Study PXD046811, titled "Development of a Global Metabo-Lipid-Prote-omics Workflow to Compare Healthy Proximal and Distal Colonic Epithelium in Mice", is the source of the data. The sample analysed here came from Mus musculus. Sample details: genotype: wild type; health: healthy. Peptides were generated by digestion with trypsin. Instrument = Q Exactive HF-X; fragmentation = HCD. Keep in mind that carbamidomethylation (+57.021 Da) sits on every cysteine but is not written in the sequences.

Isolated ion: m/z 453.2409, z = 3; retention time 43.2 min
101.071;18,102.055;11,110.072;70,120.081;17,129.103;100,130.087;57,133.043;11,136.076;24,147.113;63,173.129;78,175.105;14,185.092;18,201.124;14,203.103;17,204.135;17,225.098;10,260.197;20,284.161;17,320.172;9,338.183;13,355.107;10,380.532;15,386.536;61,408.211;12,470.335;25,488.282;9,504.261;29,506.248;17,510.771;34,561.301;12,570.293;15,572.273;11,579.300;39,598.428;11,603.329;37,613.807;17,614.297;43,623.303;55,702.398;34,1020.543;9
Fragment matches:
y1+	147.11
y2+	204.14
y9+	1020.54
y9++	510.77
y10++	579.30
y10+++	386.54
b2+	201.12
b3+	338.18
y1-H2O+	129.10
y1-NH3+	130.09
y10-H2O++	570.29
b3-H2O+	320.17
a2+	173.13
Imm-H	110.07
Likeliest peptide: SLHSMTRPMIGK 90%
Modifications: none; Molecular formula: C57H100N18O16S2; Error: +0.2 ppm; Backbone bonds with an ion: 4 of 11; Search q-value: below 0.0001; Protein: 2-5A-dependent ribonuclease (Rnasel, Q05921); Protein positions: 348-359; Protein's organism: Mus musculus; Residues whose order the peaks leave open: S1-L2, S4-I10